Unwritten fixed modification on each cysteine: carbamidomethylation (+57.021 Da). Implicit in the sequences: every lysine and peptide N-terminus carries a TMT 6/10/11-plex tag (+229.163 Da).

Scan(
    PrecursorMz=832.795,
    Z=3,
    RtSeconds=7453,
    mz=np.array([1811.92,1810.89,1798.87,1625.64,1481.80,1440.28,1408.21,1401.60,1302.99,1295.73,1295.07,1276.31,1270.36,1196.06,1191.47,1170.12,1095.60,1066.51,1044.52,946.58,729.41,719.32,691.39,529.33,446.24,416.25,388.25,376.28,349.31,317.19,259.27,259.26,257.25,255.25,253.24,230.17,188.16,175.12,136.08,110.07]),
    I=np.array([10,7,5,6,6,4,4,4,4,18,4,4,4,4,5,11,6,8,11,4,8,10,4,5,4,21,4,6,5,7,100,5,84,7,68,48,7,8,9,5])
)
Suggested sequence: WIAEEADKKYEEAAR
P(correct): 0.99
Modified residues: only the fixed ones
Calculated monoisotopic mass: 2495.3629 Da
Intensity explained: 24%
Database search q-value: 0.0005
Measured neutral mass: 2495.363 Da
Order not fixed by the main ion series: A3-E4, E5-D7, K9-E11
Identified fragments: immonium Y 136.08; y1 175.12; whole tag 230.17; y3 317.19; a1 388.25; b1 416.25; y4 446.24; b2 529.33; b4 729.41; b7 1044.52; y7 1095.60

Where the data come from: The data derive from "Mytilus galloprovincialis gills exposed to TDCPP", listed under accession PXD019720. The biological material was derived from Mytilus galloprovincialis. Conditions of this sample: run type: fraction series; material: gills; mixed conditions: control, solvent control (acetone) and TDCPP 10 µg/L at 7 and 28 days; extract: high pH reversed-phase peptide fraction; fraction: fraction 4. Digest: trypsin. The spectra were recorded on LTQ Orbitrap Elite.